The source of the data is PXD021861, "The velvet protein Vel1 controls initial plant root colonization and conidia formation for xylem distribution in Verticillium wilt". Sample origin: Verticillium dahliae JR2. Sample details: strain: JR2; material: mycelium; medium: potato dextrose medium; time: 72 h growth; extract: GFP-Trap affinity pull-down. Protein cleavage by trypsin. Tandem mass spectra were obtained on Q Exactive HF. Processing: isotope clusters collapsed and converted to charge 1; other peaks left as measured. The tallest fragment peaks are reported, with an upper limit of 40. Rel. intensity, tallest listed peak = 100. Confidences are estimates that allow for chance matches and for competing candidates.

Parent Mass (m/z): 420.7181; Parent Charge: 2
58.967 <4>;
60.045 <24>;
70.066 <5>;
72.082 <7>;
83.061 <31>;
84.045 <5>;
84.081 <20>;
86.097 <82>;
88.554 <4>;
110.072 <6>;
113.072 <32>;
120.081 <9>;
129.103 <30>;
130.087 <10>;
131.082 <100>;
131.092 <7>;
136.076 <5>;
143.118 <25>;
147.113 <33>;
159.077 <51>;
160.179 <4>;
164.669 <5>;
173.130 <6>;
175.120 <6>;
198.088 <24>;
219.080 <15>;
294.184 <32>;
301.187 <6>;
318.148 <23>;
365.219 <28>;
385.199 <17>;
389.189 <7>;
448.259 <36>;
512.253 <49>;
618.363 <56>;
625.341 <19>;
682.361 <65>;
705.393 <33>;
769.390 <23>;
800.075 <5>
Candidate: ASGIM(+15.99)AFK (0.99)
Mods: oxidation on M5; Chemical formula: C37H61N9O11S; Calculated mass: 839.4211 Da; Intensity explained: 83%; Bonds covered: 7 of 7; Observed mass: 839.422 Da
Annotated peaks: immonium S (60.045); immonium K-NH3 (84.081); immonium L/I (86.097); immonium F (120.081); y1-H2O (129.103); y1-NH3 (130.087); a2 (131.082); y1 (147.113); b2 (159.077); b3-H2O (198.088); internal M(+15.99)A (219.080); y2 (294.184); internal GIM(+15.99) (318.148); y3 (365.219); y7++ (385.199); internal GIM(+15.99)A (389.189); y4-CH4SO (448.259); y4 (512.253); y6-CH4SO (618.363); y5 (625.341); y6 (682.361); y7-CH4SO (705.393); y7 (769.390)